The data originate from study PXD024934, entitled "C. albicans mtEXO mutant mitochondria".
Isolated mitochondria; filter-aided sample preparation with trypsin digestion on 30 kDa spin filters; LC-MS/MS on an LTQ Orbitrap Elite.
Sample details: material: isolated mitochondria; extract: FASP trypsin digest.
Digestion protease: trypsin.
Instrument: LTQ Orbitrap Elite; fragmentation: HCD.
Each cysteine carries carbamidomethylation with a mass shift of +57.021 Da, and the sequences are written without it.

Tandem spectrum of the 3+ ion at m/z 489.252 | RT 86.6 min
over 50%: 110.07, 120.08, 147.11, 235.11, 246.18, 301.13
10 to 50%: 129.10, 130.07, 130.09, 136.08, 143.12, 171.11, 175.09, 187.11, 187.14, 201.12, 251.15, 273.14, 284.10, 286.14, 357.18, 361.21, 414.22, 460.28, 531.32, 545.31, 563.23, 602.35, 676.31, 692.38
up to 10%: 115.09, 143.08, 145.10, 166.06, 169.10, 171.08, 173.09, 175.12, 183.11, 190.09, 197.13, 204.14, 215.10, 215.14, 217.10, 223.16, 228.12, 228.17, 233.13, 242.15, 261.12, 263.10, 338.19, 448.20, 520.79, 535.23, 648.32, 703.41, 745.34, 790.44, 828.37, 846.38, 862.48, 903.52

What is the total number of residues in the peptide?
Peptide length = 13 residues.

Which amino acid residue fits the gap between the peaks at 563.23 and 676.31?
The two peaks differ by 113.08; this matches leucine or isoleucine (L/I), residue mass 113.08.

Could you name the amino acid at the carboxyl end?
Lysine, symbol K.

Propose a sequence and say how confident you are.
DFYHLSTAAVDVK (0.99)

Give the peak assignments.
110.07,imm(H)
115.09,int. AA-CO
120.08,imm(F)
129.10,y1-H2O
130.09,y1-NH3
136.08,imm(Y)
143.08,int. AA
143.12,int. AV-CO
145.10,int. TA-CO
147.11,y1
171.11,int. AV
173.09,int. TA
183.11,int. LS-H2O
187.11,int. VD-CO
201.12,int. LS
215.10,int. VD
223.16,int. HL-CO
228.17,y2-H2O
235.11,a2
242.15,int. AAV
246.18,y2
251.15,int. HL
263.10,b2
273.14,int. YH-CO
286.14,int. AVD
301.13,int. YH
338.19,int. HLS
357.18,int. AAVD
361.21,y3
414.22,int. YHL
448.20,int. FYH
460.28,y4
520.79,y10(2+)
531.32,y5
535.23,a4
563.23,b4
602.35,y6
648.32,a5
676.31,b5
745.34,b6-H2O
790.44,y8
846.38,b7-H2O
903.52,y9

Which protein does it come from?
Mitochondrial outer membrane protein porin (POR1, P83781), residues 20 to 32.

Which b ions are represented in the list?
b2, b4 and b5.